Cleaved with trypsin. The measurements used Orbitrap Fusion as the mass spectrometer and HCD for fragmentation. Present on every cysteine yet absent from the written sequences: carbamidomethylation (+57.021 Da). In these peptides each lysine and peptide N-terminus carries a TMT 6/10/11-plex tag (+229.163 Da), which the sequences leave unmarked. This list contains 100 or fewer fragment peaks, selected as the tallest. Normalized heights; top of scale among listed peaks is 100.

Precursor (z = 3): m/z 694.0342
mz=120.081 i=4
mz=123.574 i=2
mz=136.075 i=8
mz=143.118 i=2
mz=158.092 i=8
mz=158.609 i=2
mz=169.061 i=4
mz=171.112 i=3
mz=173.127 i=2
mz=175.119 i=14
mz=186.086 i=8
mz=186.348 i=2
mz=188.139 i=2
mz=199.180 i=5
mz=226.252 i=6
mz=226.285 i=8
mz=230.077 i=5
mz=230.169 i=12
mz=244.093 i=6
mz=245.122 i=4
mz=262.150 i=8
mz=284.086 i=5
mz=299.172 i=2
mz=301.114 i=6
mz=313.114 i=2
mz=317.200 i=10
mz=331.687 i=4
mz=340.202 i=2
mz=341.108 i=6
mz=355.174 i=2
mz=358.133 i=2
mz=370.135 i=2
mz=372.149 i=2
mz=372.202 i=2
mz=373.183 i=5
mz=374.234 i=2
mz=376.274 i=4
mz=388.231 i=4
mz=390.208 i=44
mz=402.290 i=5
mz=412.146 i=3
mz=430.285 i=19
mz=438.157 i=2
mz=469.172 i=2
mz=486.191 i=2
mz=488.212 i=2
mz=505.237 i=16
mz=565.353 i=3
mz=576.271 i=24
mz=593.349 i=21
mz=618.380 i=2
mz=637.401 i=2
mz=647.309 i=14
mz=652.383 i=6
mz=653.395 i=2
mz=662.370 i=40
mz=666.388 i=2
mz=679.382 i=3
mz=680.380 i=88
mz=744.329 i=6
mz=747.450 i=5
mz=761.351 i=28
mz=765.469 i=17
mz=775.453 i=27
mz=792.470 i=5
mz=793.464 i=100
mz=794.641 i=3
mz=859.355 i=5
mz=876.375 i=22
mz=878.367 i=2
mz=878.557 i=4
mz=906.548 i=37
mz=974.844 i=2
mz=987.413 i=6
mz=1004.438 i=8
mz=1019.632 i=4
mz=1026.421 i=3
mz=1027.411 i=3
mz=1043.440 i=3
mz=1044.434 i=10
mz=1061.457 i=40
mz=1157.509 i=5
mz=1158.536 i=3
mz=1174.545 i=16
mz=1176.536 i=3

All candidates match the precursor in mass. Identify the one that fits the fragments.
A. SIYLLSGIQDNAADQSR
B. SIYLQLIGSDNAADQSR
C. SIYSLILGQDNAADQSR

Result: C, SIYSLILGQDNAADQSR. Matched b and y ion counts: 14 for A, 11 for B and 18 for C.

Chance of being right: 0.99
Fragment matches: y1 at 175.12, y2 at 262.15, y3 at 390.21, y4 at 505.24, y5 at 576.27, y6 at 647.31, y7 at 761.35, y8 at 876.38, y9 at 1004.44, y10 at 1061.46, y11 at 1174.55, b1 at 317.20, b2 at 430.29, b3 at 593.35, b4 at 680.38, b5 at 793.46, b6 at 906.55, b7 at 1019.63, y1-NH3 at 158.09, y2-NH3 at 245.12, y3-H2O at 372.20, y3-NH3 at 373.18, y4-NH3 at 488.21, y7-NH3 at 744.33, y8-NH3 at 859.36, y9-NH3 at 987.41, y10-H2O at 1043.44, y10-NH3 at 1044.43, y11-NH3 at 1157.51, b4-H2O at 662.37, b5-H2O at 775.45, a2 at 402.29, a3 at 565.35, a4 at 652.38, a5 at 765.47, a6 at 878.56, int LG-CO at 143.12, int LG at 171.11, int GQ at 186.09, int DN at 230.08, int QD at 244.09, int LGQ at 299.17, int GQD at 301.11, int QDN at 358.13, int DNAA at 372.15, imm Y at 136.08, whole tag at 230.17